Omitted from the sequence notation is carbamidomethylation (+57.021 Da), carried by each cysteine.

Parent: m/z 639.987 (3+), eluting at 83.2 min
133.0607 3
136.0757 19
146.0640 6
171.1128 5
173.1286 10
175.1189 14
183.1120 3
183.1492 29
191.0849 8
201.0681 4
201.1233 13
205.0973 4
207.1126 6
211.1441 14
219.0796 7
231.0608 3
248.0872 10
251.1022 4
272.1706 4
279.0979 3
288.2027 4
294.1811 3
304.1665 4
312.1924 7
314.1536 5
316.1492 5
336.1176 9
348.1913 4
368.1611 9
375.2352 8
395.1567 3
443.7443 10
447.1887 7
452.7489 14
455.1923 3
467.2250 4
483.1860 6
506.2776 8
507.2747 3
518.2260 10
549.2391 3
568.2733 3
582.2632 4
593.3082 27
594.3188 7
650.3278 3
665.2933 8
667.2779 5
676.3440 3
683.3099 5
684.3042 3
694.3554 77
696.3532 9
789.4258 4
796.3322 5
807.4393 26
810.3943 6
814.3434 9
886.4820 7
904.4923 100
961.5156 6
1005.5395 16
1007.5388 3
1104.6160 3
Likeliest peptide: MSLDYGFVTPLTSMSIR
Reliability: 99%
Lower-ranked matches: -
Mods: none; Elemental formula: C85H136N20O26S2; Monoisotopic mass: 1916.9376 Da; Bonds covered: 13 of 16; Source protein: Inter-alpha-trypsin inhibitor heavy chain H1 (ITIH1, P19827); Organism: Homo sapiens; Cleavage: one end was not made by the enzyme; Residues the ladder does not order: M1-S2, L3-D4, Y5-G6
Peak assignments: 136.08 is immonium Y, 173.13 is int. SL-CO, 175.12 is y1, 183.11 is int. SL-H2O, 183.15 is int. PL-CO, 191.08 is a2, 201.07 is b2-H2O, 201.12 is int. SL, 205.10 is int. GF, 211.14 is int. PL, 219.08 is b2, 251.10 is int. DY-CO, 279.10 is int. DY, 288.20 is y2, 294.18 is int. TPL-H2O, 304.17 is a3, 312.19 is int. TPL, 314.15 is b3-H2O, 316.15 is int. SLD, 336.12 is int. DYG, 348.19 is int. FVT, 368.16 is int. YGF, 375.24 is y3, 443.74 is y8-H2O²⁺, 447.19 is b4, 452.75 is y8²⁺, 483.19 is int. DYGF, 506.28 is y4, 593.31 is y5, 667.28 is b6, 676.34 is y6-H2O, 694.36 is y6, 789.43 is y7-H2O, 796.33 is b7-H2O, 807.44 is y7, 814.34 is b7, 886.48 is y8-H2O, 904.49 is y8, 1005.54 is y9, 1104.62 is y10

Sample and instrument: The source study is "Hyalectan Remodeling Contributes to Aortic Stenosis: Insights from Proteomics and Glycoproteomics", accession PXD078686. The sample was sourced from Homo sapiens. Recorded for this sample: material: aortic valve leaflet; extract: 4 M guanidine hydrochloride extract (core matrisome), deglycosylated. Proteolysis was carried out with trypsin. Spectra from Q Exactive HF, fragmentation method HCD.